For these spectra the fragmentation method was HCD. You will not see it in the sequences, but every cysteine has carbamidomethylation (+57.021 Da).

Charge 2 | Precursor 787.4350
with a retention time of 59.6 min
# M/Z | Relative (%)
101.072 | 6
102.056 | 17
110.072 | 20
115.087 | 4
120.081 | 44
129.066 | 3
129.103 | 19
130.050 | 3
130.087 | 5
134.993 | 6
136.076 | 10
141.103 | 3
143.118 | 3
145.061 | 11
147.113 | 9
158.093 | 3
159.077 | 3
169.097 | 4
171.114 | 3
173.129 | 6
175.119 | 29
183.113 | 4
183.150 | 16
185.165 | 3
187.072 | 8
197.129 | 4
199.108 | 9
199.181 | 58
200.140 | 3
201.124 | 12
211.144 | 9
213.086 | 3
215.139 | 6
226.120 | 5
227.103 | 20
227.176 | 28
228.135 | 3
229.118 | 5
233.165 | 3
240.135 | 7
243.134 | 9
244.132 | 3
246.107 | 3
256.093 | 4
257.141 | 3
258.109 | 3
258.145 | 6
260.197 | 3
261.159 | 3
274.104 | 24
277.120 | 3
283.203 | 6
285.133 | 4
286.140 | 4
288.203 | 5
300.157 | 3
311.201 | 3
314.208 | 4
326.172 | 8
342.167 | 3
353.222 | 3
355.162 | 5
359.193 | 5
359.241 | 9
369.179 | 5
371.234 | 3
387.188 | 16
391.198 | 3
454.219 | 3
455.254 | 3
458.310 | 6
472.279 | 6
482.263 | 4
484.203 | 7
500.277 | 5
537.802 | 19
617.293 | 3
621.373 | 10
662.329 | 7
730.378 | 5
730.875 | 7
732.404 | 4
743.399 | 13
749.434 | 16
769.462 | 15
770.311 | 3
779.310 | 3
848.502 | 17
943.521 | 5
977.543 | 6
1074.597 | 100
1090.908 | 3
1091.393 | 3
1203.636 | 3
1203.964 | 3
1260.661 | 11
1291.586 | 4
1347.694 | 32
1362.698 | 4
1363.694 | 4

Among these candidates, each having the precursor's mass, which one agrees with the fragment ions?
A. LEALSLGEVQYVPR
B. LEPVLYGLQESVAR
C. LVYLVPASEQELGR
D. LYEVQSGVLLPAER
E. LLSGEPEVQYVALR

Select E (LLSGEPEVQYVALR).

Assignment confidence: 99%
Ion assignments: [(101.072, "imm. Q"), (102.056, "imm. E"), (136.076, "imm. Y"), (143.118, "int(VA-CO)"), (145.061, "int(SG)"), (158.093, "y1-NH3+"), (159.077, "int(GE-CO)"), (171.114, "int(VA)"), (173.129, "int(LS-CO)"), (175.119, "y1+"), (183.113, "int(LS-H2O)"), (187.072, "int(GE)"), (199.108, "int(EP-CO)"), (199.181, "a2+"), (200.140, "int(VQ-CO)"), (201.124, "int(LS)"), (227.103, "int(EP)"), (227.176, "b2+"), (228.135, "int(VQ)"), (229.118, "int(EV)"), (240.135, "int(LSG-H2O)"), (256.093, "int(SGE-H2O)"), (258.145, "int(LSG)"), (274.104, "int(SGE)"), (288.203, "y2+"), (314.208, "b3+"), (326.172, "int(PEV)"), (353.222, "b4-H2O+"), (359.241, "y3+"), (371.234, "b4+"), (387.188, "int(LSGE)"), (391.198, "int(VQY)"), (458.310, "y4+"), (472.279, "a5+"), (482.263, "b5-H2O+"), (500.277, "b5+"), (537.802, "y9++"), (617.293, "int(PEVQY)"), (621.373, "y5+"), (732.404, "y6-NH3+"), (749.434, "y6+"), (848.502, "y7+"), (977.543, "y8+"), (1074.597, "y9+"), (1203.636, "y10+"), (1260.661, "y11+"), (1347.694, "y12+")]